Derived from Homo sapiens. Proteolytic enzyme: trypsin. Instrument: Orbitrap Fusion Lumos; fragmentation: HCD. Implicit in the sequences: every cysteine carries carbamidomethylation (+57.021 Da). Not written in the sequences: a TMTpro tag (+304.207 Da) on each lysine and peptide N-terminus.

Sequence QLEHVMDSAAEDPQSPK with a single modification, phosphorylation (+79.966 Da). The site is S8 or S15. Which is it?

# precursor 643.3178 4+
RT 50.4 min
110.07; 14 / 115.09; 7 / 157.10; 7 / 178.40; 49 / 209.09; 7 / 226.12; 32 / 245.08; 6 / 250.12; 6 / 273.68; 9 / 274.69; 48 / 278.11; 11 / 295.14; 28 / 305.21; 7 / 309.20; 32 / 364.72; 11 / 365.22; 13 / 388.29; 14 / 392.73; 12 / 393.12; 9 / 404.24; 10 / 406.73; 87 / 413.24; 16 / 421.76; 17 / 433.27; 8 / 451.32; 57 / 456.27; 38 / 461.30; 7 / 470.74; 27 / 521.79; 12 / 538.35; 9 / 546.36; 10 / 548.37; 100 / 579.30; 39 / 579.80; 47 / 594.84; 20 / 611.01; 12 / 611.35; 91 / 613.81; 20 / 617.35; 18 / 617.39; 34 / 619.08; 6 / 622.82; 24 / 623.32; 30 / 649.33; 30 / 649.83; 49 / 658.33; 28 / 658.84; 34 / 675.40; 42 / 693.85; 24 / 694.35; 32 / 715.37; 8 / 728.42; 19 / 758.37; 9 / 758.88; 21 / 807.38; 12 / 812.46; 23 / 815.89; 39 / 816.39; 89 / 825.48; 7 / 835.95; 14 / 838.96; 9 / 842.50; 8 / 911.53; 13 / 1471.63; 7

A fit to y5(2+) at 470.74, b8(2+) at 622.82 and b12(2+) at 815.89 is obtained with S15 and not with S8. The site is S15: QLEHVMDSAAEDPQS(+79.97)PK.

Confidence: confident
Fragment assignments:
451.32  y1
548.37  y2
274.69  y2(2+)
715.37  y3
470.74  y5(2+)
433.27  b1
546.36  b2
675.40  b3
812.46  b4
406.73  b4(2+)
911.53  b5
456.27  b5(2+)
521.79  b6(2+)
579.30  b7(2+)
622.82  b8(2+)
658.33  b9(2+)
693.85  b10(2+)
758.37  b11(2+)
815.89  b12(2+)
617.39  y3-H3PO4
309.20  y3-H3PO4(2+)
842.50  y5-H3PO4
421.76  y5-H3PO4(2+)
613.81  b8-H2O(2+)
649.33  b9-H2O(2+)
226.12  PQ internal
245.08  ED internal
393.12  PQS(+79.97) internal
110.07  imm(H)
305.21  whole tag
579.80  b7(2+) M+1
623.32  b8(2+) M+1
658.84  b9(2+) M+1
694.35  b10(2+) M+1